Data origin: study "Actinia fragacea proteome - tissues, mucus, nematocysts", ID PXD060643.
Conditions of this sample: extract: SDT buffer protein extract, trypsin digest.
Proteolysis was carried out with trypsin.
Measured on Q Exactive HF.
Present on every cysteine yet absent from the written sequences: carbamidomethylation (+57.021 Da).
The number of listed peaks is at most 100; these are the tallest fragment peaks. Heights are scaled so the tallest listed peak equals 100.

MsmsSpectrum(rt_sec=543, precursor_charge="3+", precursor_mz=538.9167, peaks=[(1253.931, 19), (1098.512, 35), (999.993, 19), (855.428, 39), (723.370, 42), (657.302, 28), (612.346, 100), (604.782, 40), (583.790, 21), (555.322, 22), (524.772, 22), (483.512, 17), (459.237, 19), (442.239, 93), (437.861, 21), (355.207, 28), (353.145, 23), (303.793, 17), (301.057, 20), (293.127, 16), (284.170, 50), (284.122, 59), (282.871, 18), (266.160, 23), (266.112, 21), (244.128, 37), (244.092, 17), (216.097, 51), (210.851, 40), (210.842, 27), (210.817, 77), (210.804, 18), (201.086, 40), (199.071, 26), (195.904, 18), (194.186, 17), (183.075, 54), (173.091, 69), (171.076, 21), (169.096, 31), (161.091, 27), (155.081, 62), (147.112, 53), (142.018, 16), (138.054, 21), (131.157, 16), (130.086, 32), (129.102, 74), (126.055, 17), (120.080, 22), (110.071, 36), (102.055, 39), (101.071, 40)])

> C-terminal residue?
Lysine (K)

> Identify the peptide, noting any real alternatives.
{"EATSQENDQGISAHK": 0.99}

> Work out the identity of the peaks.
mz,ion
147.112,y1
284.170,y2
355.207,y3
442.239,y4
555.322,y5
612.346,y6
855.428,y8
1098.512,y10
657.302,y12++
201.086,b2
129.102,y1-H2O
130.086,y1-NH3
266.160,y2-H2O
723.370,y7-NH3
604.782,y11-H2O++
183.075,b2-H2O
284.122,b3-H2O
102.055,a1
173.091,a2
216.097,internal-SQ
244.092,internal-EN
101.071,imm. Q
110.071,imm. H

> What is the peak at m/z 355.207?
m/z 355.207: y3, the last 3 residues (AHK), charge 1+.

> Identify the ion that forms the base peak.
m/z 612.346 is y6: the last 6 residues (GISAHK), charge 1+.

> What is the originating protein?
peptidylprolyl isomerase (LOC116308236, A0A6P8J4C0, Actinia tenebrosa), residues 1231 to 1245.

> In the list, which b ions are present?
b2.